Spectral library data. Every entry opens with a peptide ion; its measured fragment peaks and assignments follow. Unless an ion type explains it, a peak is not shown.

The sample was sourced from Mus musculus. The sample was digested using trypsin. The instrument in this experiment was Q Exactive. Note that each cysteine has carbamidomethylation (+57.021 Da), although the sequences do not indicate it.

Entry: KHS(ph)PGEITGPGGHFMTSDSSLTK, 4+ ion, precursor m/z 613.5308
120.081 (I=59) <immonium F>;
129.102 (I=100) <y1-H2O>;
130.086 (I=34) <y1-NH3>;
147.113 (I=51) <y1>;
155.082 (I=20) <int(PG)>;
197.128 (I=16) <int(IT-H2O)>;
215.138 (I=24) <int(IT)>;
230.150 (I=21) <y2-H2O>;
248.161 (I=65) <y2>;
266.161 (I=28) <b2>;
284.124 (I=30) <int(PGE)>;
335.183 (I=39) <b3-H3PO4>;
349.160 (I=24) <int(PGGH)>;
358.641 (I=53) <b6++>;
406.182 (I=22) <b7-H2O++>;
415.185 (I=15) <b7++>;
496.230 (I=21) <int(PGGHF)>;
535.310 (I=50) <y5>;
618.299 (I=62) <b6-H3PO4>;
627.285 (I=16) <y11++>;
650.337 (I=17) <y6>;
716.274 (I=49) <b6>;
731.382 (I=16) <b7-H3PO4>;
732.838 (I=49) <y14++>;
737.365 (I=31) <y7>;
761.352 (I=49) <y15++>;
811.874 (I=20) <y16++>;
838.417 (I=59) <y8>;
969.454 (I=51) <y9>;
1116.519 (I=43) <y10>
Assignment confidence: 99%